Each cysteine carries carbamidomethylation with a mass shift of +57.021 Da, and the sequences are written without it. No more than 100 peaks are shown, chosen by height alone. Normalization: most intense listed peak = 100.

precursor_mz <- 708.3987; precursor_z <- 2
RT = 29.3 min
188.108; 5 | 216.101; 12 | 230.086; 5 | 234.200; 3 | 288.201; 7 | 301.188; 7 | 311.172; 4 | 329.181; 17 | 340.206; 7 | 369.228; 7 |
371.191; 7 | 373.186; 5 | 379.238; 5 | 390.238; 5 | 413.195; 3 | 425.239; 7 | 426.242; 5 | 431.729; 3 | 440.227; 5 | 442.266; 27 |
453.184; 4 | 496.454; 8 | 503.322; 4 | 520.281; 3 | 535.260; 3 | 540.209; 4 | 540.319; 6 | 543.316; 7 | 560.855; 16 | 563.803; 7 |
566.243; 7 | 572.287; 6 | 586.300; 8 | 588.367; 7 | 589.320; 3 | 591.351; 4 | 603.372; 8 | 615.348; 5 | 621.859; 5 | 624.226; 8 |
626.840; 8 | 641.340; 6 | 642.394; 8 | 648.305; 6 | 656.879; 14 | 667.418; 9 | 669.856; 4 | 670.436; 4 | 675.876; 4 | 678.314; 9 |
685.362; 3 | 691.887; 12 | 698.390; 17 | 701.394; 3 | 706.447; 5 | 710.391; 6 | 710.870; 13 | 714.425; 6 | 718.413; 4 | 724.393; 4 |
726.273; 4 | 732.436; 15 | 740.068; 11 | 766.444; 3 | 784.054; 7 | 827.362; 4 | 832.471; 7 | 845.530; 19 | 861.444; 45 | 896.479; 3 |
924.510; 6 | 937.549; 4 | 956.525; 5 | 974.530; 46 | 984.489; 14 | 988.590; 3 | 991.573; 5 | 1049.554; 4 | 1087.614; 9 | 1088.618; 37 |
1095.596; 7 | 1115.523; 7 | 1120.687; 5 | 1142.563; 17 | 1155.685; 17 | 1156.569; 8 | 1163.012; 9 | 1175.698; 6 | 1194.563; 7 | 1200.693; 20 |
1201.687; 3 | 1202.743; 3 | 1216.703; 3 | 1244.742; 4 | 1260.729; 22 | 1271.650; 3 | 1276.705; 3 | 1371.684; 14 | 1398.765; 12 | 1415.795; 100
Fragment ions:
  698.390 y6
  861.444 y7
  974.530 y8
  1087.614 y9
  1200.693 y10
  216.101 b2
  329.181 b3
  442.266 b4
  718.413 b6
  1260.729 b11
  956.525 y8-H2O
  311.172 b3-H2O
  425.239 b4-NH3
  701.394 b6-NH3
  1155.685 b10-H2O
  621.859 b11-H2O++
  301.188 a3
  1415.795 parent
  390.238 IIY internal
  503.322 LIIY internal
  1201.687 y10 isotope
Putative peptide: NTLIIYLDKVSH - 99%
Mods: none | Chemical formula: C65H106N16O19 | Theoretical neutral mass: 1414.7820 Da | Share of listed intensity explained: 40% | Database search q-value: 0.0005 | Observed mass: 1414.783 Da | Specificity: one end was not made by the enzyme | Order not fixed by the main ion series: N1-T2, L7-S11

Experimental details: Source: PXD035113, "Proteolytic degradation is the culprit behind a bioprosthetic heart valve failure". Derived from Homo sapiens. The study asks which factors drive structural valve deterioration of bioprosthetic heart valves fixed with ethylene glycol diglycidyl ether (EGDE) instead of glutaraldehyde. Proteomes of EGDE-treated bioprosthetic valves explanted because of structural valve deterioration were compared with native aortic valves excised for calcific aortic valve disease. Leaflet tissue homogenised in T-PER with protease inhibitors, acetone precipitation, urea, DTT/iodoacetamide, trypsin digestion, C18 ZipTip desalting; nanoUHPLC C18 (Bruker Fifteen column), timsTOF Pro DDA-PASEF, positive mode. The enzyme used for digestion was trypsin.